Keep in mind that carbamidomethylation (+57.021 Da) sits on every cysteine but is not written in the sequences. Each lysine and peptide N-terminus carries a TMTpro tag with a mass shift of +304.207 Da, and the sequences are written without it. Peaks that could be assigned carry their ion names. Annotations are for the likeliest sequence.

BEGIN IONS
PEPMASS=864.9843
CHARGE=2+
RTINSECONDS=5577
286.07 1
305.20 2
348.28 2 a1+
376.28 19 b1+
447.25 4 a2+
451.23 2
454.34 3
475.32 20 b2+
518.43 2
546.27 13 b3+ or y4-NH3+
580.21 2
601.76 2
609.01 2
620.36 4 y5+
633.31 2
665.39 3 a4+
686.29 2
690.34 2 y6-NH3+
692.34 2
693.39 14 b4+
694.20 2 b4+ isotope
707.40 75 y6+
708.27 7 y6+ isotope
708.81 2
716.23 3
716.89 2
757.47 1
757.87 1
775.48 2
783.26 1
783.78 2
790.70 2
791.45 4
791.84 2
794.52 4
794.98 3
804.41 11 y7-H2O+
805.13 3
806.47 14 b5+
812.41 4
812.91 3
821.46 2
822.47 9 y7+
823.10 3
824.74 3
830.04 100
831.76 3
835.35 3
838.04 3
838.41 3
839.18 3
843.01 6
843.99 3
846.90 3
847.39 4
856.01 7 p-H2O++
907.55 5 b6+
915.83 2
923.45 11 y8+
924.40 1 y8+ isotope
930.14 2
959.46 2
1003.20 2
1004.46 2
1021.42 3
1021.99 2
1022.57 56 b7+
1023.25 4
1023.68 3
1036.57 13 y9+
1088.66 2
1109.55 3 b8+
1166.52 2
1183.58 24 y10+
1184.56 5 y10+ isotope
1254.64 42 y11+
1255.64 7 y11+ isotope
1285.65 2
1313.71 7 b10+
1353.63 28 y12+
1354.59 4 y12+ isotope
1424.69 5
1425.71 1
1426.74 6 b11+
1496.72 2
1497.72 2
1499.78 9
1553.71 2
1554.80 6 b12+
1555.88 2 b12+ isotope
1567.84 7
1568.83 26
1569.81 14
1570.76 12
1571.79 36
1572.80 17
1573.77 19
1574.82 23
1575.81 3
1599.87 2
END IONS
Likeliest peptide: AVAFLTDSGFLQR
Reliability: firm, 99%
Also possible: none
Modified residues: only the fixed ones; Elemental formula: C73[13C]7H126N18[15N]2O22; Calculated monoisotopic mass: 1727.9531 Da; Precursor error: +0.5 ppm; Bond coverage: 11 of 12; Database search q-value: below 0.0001

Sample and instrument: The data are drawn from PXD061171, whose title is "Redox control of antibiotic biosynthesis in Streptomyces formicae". Taxonomy: Streptomyces formicae. Sample details: material: whole-cell biomass; medium: SFM agar; time: 5 days growth. Peptides were generated by digestion with trypsin. Instrument = Orbitrap Eclipse; fragmentation = CID. The fragment scans are low resolution (about ±0.5 m/z).